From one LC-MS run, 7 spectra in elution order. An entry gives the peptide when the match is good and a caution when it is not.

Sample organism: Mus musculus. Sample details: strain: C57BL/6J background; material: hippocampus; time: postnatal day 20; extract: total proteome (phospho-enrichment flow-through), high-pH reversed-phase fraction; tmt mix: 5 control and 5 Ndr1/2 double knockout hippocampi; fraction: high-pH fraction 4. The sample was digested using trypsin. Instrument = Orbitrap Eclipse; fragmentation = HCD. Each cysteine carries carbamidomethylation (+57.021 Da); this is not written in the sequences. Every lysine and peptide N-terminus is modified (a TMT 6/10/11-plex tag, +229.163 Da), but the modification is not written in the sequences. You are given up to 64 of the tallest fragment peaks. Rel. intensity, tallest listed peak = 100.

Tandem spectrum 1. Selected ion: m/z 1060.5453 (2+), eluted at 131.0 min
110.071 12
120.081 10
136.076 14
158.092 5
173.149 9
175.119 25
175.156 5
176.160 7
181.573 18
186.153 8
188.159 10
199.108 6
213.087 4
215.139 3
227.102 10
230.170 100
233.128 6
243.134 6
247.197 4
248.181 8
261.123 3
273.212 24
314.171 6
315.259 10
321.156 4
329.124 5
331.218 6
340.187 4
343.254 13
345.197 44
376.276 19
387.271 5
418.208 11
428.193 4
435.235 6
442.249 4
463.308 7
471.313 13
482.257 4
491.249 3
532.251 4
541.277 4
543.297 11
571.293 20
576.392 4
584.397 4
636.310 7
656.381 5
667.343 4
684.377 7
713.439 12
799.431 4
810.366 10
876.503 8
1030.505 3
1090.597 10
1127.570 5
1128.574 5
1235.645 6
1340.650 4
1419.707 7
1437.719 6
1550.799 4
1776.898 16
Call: DPELW[+15.9949]GSVLLESNPYR (0.70); else other (0.30)
Labelled peaks:
110.071 12 none
120.081 10 none
136.076 14 imm. Y
158.092 5 y1-NH3
173.149 9 none
175.119 25 y1
175.156 5 none
176.160 7 none
181.573 18 none
186.153 8 none
188.159 10 none
199.108 6 none
213.087 4 none
215.139 3 none
227.102 10 none
230.170 100 cleaved tag
233.128 6 none
243.134 6 none
247.197 4 none
248.181 8 none
261.123 3 none
273.212 24 none
314.171 6 none
315.259 10 none
321.156 4 y2-NH3
329.124 5 none
331.218 6 none
340.187 4 internal PEL
343.254 13 none
345.197 44 b1
376.276 19 none
387.271 5 none
418.208 11 y3-NH3
428.193 4 none
435.235 6 y3
442.249 4 b2
463.308 7 none
471.313 13 none
482.257 4 none
491.249 3 none
532.251 4 y4-NH3
541.277 4 none
543.297 11 a3
571.293 20 b3
576.392 4 none
584.397 4 none
636.310 7 y5
656.381 5 a4
667.343 4 none
684.377 7 b4
713.439 12 none
799.431 4 none
810.366 10 none
876.503 8 none
1030.505 3 b7
1090.597 10 y9
1127.570 5 none
1128.574 5 none
1235.645 6 none
1340.650 4 none
1419.707 7 none
1437.719 6 none
1550.799 4 none
1776.898 16 none

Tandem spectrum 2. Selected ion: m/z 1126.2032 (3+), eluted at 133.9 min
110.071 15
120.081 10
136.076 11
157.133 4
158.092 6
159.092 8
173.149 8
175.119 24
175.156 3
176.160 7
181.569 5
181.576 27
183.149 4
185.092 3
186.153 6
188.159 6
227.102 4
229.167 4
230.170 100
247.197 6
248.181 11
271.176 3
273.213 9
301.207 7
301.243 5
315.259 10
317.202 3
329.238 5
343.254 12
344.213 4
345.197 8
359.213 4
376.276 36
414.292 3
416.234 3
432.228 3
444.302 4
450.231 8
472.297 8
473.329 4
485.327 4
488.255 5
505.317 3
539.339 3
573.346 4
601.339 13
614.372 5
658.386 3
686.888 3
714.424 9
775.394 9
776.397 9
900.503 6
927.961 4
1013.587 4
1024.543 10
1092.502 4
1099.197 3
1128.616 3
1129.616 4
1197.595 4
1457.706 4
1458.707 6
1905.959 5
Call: LEELWLDRNPM[+15.9949]CDNFGDQSSYISAIR picked at isotope +2 (0.85); else other (0.15)
Molecular formula: C143[13C]4H225N38[15N]O48S2
Calculated mass: 3373.5910 Da
Organism: Mus musculus
Labelled peaks:
110.071 15 none
120.081 10 imm. F
136.076 11 imm. Y
157.133 4 none
158.092 6 y1-NH3
159.092 8 imm. W
173.149 8 none
175.119 24 y1
175.156 3 none
176.160 7 none
181.569 5 none
181.576 27 none
183.149 4 none
185.092 3 none
186.153 6 none
188.159 6 none
227.102 4 none
229.167 4 none
230.170 100 cleaved tag
247.197 6 none
248.181 11 none
271.176 3 y2-NH3
273.213 9 none
301.207 7 none
301.243 5 none
315.259 10 a1
317.202 3 none
329.238 5 none
343.254 12 b1
344.213 4 none
345.197 8 none
359.213 4 none
376.276 36 none
414.292 3 none
416.234 3 none
432.228 3 none
444.302 4 a2
450.231 8 none
472.297 8 b2
473.329 4 none
485.327 4 none
488.255 5 none
505.317 3 none
539.339 3 none
573.346 4 a3
601.339 13 b3
614.372 5 none
658.386 3 none
686.888 3 none
714.424 9 b4
775.394 9 none
776.397 9 none
900.503 6 b5
927.961 4 none
1013.587 4 b6
1024.543 10 y9
1092.502 4 none
1099.197 3 none
1128.616 3 b7
1129.616 4 b7 isotope
1197.595 4 none
1457.706 4 y13
1458.707 6 y13 isotope
1905.959 5 none

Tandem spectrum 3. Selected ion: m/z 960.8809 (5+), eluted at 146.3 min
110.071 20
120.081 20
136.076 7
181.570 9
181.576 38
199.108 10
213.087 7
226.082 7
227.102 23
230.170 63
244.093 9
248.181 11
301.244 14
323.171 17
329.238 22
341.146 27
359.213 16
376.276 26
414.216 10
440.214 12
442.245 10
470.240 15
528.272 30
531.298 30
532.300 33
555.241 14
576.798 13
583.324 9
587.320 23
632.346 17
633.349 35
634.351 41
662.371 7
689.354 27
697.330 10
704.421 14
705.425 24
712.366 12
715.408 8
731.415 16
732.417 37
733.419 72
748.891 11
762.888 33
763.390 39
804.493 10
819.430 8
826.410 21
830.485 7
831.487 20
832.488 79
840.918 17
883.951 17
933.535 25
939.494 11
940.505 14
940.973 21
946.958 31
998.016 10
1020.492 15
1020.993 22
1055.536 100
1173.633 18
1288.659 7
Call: EPSFHLDPPQFIENIVLPENVDFPDTYQDHNENFRK picked at isotope +1 (0.90)
Molecular formula: C213[13C]8H322N52[15N]2O66
Calculated mass: 4798.3709 Da
Organism: Mus musculus
Labelled peaks:
110.071 20 imm. H
120.081 20 imm. F
136.076 7 imm. Y
181.570 9 none
181.576 38 none
199.108 10 none
213.087 7 none
226.082 7 none
227.102 23 none
230.170 63 cleaved tag
244.093 9 none
248.181 11 none
301.244 14 none
323.171 17 internal PPQ
329.238 22 none
341.146 27 internal PEN
359.213 16 b1
376.276 26 y1
414.216 10 b5^2+
440.214 12 internal PENV
442.245 10 none
470.240 15 internal PPQF
528.272 30 b7^2+
531.298 30 none
532.300 33 none
555.241 14 internal PENVD
576.798 13 b8^2+
583.324 9 internal PPQFI
587.320 23 y7^2+
632.346 17 none
633.349 35 none
634.351 41 none
662.371 7 none
689.354 27 b10^2+
697.330 10 internal PSFHLD
704.421 14 none
705.425 24 none
712.366 12 internal PPQFIE
715.408 8 none
731.415 16 none
732.417 37 none
733.419 72 none
748.891 11 none
762.888 33 b11^2+
763.390 39 b11^2+ isotope
804.493 10 none
819.430 8 b12^2+
826.410 21 none
830.485 7 none
831.487 20 none
832.488 79 none
840.918 17 y11^2+
883.951 17 b13^2+
933.535 25 none
939.494 11 none
940.505 14 b6
940.973 21 b14^2+
946.958 31 y13^2+
998.016 10 none
1020.492 15 y14^2+
1020.993 22 y14^2+ isotope
1055.536 100 b7
1173.633 18 y7
1288.659 7 y8

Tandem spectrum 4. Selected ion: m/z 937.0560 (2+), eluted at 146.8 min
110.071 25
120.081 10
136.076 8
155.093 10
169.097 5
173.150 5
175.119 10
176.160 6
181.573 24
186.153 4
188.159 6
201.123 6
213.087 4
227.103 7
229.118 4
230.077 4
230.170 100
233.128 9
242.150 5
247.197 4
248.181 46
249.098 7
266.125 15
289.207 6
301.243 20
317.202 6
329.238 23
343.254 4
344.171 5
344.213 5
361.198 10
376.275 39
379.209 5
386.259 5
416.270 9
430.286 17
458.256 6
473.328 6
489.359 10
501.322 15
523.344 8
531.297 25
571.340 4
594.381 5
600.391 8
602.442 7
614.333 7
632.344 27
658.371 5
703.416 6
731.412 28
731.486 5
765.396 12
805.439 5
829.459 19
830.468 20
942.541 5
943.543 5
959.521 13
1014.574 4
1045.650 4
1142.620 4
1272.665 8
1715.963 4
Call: VTAVNDIAEQ[+0.9840]LLK (0.99)
Molecular formula: C78[13C]8H147N17[15N]2O26
Calculated mass: 1872.0974 Da
Organism: Mus musculus
Labelled peaks:
110.071 25 none
120.081 10 none
136.076 8 none
155.093 10 none
169.097 5 none
173.150 5 none
175.119 10 none
176.160 6 none
181.573 24 none
186.153 4 none
188.159 6 none
201.123 6 none
213.087 4 none
227.103 7 none
229.118 4 none
230.077 4 none
230.170 100 cleaved tag
233.128 9 none
242.150 5 none
247.197 4 none
248.181 46 none
249.098 7 none
266.125 15 none
289.207 6 none
301.243 20 a1
317.202 6 none
329.238 23 b1
343.254 4 none
344.171 5 none
344.213 5 none
361.198 10 none
376.275 39 y1
379.209 5 none
386.259 5 none
416.270 9 none
430.286 17 b2
458.256 6 none
473.328 6 a3
489.359 10 y2
501.322 15 b3
523.344 8 none
531.297 25 none
571.340 4 y8-H2O^2+
594.381 5 none
600.391 8 b4
602.442 7 y3
614.333 7 none
632.344 27 none
658.371 5 none
703.416 6 none
731.412 28 none
731.486 5 y4
765.396 12 none
805.439 5 none
829.459 19 b6
830.468 20 b6 isotope
942.541 5 b7
943.543 5 b7 isotope
959.521 13 none
1014.574 4 none
1045.650 4 none
1142.620 4 b9
1272.665 8 none
1715.963 4 none

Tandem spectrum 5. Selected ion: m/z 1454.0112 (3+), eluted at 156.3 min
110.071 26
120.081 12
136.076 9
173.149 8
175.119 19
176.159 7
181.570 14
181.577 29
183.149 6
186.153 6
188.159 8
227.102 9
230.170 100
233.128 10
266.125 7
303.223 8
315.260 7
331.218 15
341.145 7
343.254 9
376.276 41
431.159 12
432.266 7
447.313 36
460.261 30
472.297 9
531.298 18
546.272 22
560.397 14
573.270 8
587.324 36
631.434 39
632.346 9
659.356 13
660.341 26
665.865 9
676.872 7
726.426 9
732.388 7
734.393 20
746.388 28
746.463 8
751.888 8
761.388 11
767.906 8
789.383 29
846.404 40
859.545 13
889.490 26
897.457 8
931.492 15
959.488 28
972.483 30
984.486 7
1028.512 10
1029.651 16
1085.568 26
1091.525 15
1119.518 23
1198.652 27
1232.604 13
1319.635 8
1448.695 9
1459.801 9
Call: LEDFYSASSELFEPYYGEGGVDGDGDITRPENINAFR picked at isotope +1 (0.90)
Molecular formula: C191[13C]4H281N46[15N]O67
Calculated mass: 4358.0130 Da
Organism: Mus musculus
Labelled peaks:
110.071 26 none
120.081 12 imm. F
136.076 9 imm. Y
173.149 8 none
175.119 19 y1
176.159 7 none
181.570 14 none
181.577 29 none
183.149 6 none
186.153 6 none
188.159 8 none
227.102 9 none
230.170 100 cleaved tag
233.128 10 none
266.125 7 none
303.223 8 none
315.260 7 a1
331.218 15 none
341.145 7 none
343.254 9 b1
376.276 41 none
431.159 12 none
432.266 7 none
447.313 36 none
460.261 30 none
472.297 9 b2
531.298 18 none
546.272 22 none
560.397 14 none
573.270 8 none
587.324 36 b3
631.434 39 none
632.346 9 none
659.356 13 none
660.341 26 none
665.865 9 y11^2+
676.872 7 none
726.426 9 none
732.388 7 none
734.393 20 b4
746.388 28 none
746.463 8 none
751.888 8 y13^2+
761.388 11 none
767.906 8 none
789.383 29 none
846.404 40 y7-NH3
859.545 13 none
889.490 26 none
897.457 8 b5
931.492 15 none
959.488 28 none
972.483 30 none
984.486 7 b6
1028.512 10 none
1029.651 16 none
1085.568 26 none
1091.525 15 none
1119.518 23 none
1198.652 27 none
1232.604 13 none
1319.635 8 none
1448.695 9 none
1459.801 9 none

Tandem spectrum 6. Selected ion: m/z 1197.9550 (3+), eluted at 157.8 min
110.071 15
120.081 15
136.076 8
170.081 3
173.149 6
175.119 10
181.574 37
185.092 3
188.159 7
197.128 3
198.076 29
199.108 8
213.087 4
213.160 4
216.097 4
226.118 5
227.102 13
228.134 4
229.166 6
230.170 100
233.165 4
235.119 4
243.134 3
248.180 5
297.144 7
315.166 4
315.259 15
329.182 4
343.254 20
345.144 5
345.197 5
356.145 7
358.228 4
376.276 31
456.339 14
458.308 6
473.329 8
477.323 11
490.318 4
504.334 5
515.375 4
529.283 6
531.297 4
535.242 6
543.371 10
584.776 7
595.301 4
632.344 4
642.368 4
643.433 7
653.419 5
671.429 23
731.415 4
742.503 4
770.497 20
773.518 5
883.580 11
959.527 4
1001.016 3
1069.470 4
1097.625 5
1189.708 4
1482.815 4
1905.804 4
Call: ILSQVLFTETDDPEEYYESLSELRQK picked at isotope +1 (0.90)
Molecular formula: C155[13C]8H254N34[15N]2O54
Calculated mass: 3589.8445 Da
Organism: Mus musculus
Labelled peaks:
110.071 15 none
120.081 15 imm. F
136.076 8 imm. Y
170.081 3 none
173.149 6 none
175.119 10 none
181.574 37 none
185.092 3 none
188.159 7 none
197.128 3 none
198.076 29 none
199.108 8 none
213.087 4 none
213.160 4 none
216.097 4 none
226.118 5 none
227.102 13 none
228.134 4 none
229.166 6 none
230.170 100 cleaved tag
233.165 4 none
235.119 4 none
243.134 3 none
248.180 5 none
297.144 7 none
315.166 4 internal SQV
315.259 15 a1
329.182 4 internal LSQ
343.254 20 b1
345.144 5 none
345.197 5 none
356.145 7 internal PEE
358.228 4 none
376.276 31 y1
456.339 14 b2
458.308 6 none
473.329 8 none
477.323 11 none
490.318 4 none
504.334 5 y2
515.375 4 a3
529.283 6 none
531.297 4 none
535.242 6 none
543.371 10 b3
584.776 7 none
595.301 4 none
632.344 4 none
642.368 4 none
643.433 7 a4
653.419 5 b4-H2O
671.429 23 b4
731.415 4 none
742.503 4 a5
770.497 20 b5
773.518 5 y4
883.580 11 b6
959.527 4 none
1001.016 3 none
1069.470 4 none
1097.625 5 none
1189.708 4 y8
1482.815 4 none
1905.804 4 none

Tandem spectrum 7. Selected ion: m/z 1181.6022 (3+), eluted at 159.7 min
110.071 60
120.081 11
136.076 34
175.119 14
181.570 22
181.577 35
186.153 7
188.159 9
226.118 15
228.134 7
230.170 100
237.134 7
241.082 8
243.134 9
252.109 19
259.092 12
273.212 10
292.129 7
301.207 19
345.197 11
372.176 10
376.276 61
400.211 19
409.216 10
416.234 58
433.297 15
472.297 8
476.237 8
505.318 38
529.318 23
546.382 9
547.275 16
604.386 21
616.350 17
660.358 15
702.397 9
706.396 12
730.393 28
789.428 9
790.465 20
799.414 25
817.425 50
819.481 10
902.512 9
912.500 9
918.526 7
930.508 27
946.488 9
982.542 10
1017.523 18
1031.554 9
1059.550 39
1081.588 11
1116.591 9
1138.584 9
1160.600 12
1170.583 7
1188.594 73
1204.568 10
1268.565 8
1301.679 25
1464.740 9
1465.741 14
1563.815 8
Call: ADLSNSLEEIYVHNM[+15.9949]GESILYQWVEK picked at isotope +1 (0.95)
Molecular formula: C153[13C]8H247N35[15N]2O50S
Calculated mass: 3540.7852 Da
Organism: Mus musculus
Labelled peaks:
110.071 60 imm. H
120.081 11 none
136.076 34 imm. Y
175.119 14 none
181.570 22 none
181.577 35 none
186.153 7 none
188.159 9 none
226.118 15 none
228.134 7 none
230.170 100 cleaved tag
237.134 7 internal VH
241.082 8 internal EE-H2O
243.134 9 internal LE
252.109 19 internal HN
259.092 12 internal EE
273.212 10 a1
292.129 7 internal YQ
301.207 19 b1
345.197 11 none
372.176 10 internal LEE
376.276 61 y1
400.211 19 none
409.216 10 none
416.234 58 b2
433.297 15 none
472.297 8 none
476.237 8 none
505.318 38 y2
529.318 23 b3
546.382 9 none
547.275 16 none
604.386 21 y3
616.350 17 b4
660.358 15 none
702.397 9 a5
706.396 12 none
730.393 28 b5
789.428 9 a6
790.465 20 y4
799.414 25 b6-H2O
817.425 50 b6
819.481 10 none
902.512 9 a7
912.500 9 b7-H2O
918.526 7 y5
930.508 27 b7
946.488 9 none
982.542 10 none
1017.523 18 none
1031.554 9 a8
1059.550 39 b8
1081.588 11 y6
1116.591 9 none
1138.584 9 none
1160.600 12 a9
1170.583 7 b9-H2O
1188.594 73 b9
1204.568 10 none
1268.565 8 none
1301.679 25 b10
1464.740 9 b11
1465.741 14 b11 isotope
1563.815 8 b12